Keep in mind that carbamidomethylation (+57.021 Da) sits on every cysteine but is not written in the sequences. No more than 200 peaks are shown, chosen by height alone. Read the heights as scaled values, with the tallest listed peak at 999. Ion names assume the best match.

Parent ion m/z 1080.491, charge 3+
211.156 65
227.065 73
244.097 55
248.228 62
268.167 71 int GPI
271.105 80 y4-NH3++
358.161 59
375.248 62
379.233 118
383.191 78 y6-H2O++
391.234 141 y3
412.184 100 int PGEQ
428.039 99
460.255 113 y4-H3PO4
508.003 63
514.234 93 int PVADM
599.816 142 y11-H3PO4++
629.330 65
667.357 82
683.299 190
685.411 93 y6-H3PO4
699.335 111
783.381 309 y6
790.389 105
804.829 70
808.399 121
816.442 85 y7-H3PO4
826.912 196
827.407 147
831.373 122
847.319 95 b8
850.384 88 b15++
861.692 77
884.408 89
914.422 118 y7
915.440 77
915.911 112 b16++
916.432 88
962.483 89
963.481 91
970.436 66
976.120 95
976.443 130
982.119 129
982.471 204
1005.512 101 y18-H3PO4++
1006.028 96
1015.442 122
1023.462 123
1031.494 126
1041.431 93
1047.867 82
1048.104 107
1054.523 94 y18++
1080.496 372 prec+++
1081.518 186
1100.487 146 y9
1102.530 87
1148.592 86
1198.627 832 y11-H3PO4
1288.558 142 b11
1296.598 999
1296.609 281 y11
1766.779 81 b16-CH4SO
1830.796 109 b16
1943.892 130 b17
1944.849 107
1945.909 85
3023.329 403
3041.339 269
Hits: {"DSDDGPIM(ox)WVRPGEQMIPVADMPKS(ph)PFK": "good"}
Modifications: oxidation on M8 and phosphorylation on S25 | Formula: C139H216N35O46PS3 | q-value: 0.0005 | Protein: Lysine-specific demethylase RSBN1L (RSBN1L, Q6PCB5) | Measured neutral mass: 3238.451 Da | Order not shown by the fragments: D1-M8, W9-V10, P12-Q15, P18-V19, A20-D21, P23-S25, P26-K28

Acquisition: The sample originates from Homo sapiens. SDS/TCEP lysis, SP3 digestion with Lys-C/trypsin, TiO2 then Fe-NTA phosphopeptide enrichment, high-pH C18 fractionation into 12 concatenated fractions; SILAC (light/medium/heavy) analysed on Q Exactive HF-X. The sample was digested using trypsin. MS instrument: Q Exactive HF-X. Fragment peaks have been charge-reduced to 1+ wherever their charge could be determined.